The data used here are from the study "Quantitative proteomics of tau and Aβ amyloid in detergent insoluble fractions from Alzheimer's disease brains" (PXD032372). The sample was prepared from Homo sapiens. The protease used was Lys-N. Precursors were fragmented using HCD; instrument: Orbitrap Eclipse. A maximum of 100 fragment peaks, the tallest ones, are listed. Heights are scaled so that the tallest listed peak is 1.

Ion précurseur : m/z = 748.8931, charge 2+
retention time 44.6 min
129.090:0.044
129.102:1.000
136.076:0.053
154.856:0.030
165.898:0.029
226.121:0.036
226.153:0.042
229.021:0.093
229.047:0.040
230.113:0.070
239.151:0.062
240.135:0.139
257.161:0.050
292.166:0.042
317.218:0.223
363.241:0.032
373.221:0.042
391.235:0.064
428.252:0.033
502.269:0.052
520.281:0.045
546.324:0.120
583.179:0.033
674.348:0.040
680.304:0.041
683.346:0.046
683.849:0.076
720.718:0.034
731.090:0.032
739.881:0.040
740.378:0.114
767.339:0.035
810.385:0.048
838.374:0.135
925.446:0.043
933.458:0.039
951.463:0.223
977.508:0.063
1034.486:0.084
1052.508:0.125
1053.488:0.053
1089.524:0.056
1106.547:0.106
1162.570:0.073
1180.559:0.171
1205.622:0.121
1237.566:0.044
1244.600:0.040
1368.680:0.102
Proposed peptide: KYVEC[Carbamidomethyl]SALTQKGL
Confidence: firm, 99%
Intensity explained: 59%; Bond coverage: 11 of 12; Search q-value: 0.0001; Protein match: Cell division control protein 42 homolog (CDC42, P60953); Location: 153-165; Protein's organism: Homo sapiens; Precursor neutral mass: 1495.772 Da
Assigned peaks: 136.076 -> Y immonium, 230.113 -> int TQ, 257.161 -> int QK, 292.166 -> b2, 317.218 -> y3, 363.241 -> a3, 373.221 -> b3-H2O, 391.235 -> b3, 428.252 -> y4-NH3, 502.269 -> b4-H2O, 520.281 -> b4, 546.324 -> y5, 674.348 -> b12-H2O²⁺, 680.304 -> b5, 683.346 -> b12²⁺, 683.849 -> b12²⁺ 13C, 739.881 -> p-H2O²⁺, 740.378 -> p-NH3²⁺, 767.339 -> b6, 810.385 -> a7, 838.374 -> b7, 933.458 -> b8-H2O, 951.463 -> b8, 977.508 -> y9, 1034.486 -> b9-H2O, 1052.508 -> b9, 1089.524 -> y10-NH3, 1106.547 -> y10, 1162.570 -> b10-H2O, 1180.559 -> b10, 1205.622 -> y11, 1368.680 -> y12